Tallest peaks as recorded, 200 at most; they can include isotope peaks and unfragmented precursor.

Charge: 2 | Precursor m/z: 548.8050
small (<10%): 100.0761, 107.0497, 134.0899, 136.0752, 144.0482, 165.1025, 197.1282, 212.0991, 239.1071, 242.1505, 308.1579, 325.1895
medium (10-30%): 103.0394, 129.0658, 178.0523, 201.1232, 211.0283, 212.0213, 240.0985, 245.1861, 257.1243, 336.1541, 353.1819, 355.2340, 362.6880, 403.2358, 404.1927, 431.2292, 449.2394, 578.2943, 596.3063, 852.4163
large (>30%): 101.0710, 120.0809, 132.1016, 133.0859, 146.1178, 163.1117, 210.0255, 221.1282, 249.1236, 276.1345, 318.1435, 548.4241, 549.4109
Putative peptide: TFSLFQQLI
Posterior probability: 99%
Other contenders: n/a
PTMs: none; Calculated monoisotopic mass: 1095.5964 Da; Error: -0.9 ppm; Matched intensity: 51%; Bond coverage: 6 of 8; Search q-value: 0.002; From protein: Signal transducer and activator of transcription 1-alpha/beta (STAT1, P42224); Position in protein: 305-313; Species: Homo sapiens
Explained peaks: 132.10 -> y_1; 245.19 -> y_2; 249.12 -> b_2; 336.15 -> b_3; 449.24 -> b_4; 596.31 -> b_5; 852.42 -> b_7; 355.23 -> y_3-H2O; 318.14 -> b_3-H2O; 431.23 -> b_4-H2O; 578.29 -> b_5-H2O; 221.13 -> a_2; 308.16 -> a_3; 201.12 -> internal SL; 242.15 -> internal QL; 257.12 -> internal QQ; 276.13 -> internal FQ; 404.19 -> internal FQQ; 101.07 -> Imm-Q; 120.08 -> Imm-F

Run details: Enzymatic digestion was performed using trypsin. Instrument and fragmentation method: Q Exactive, HCD.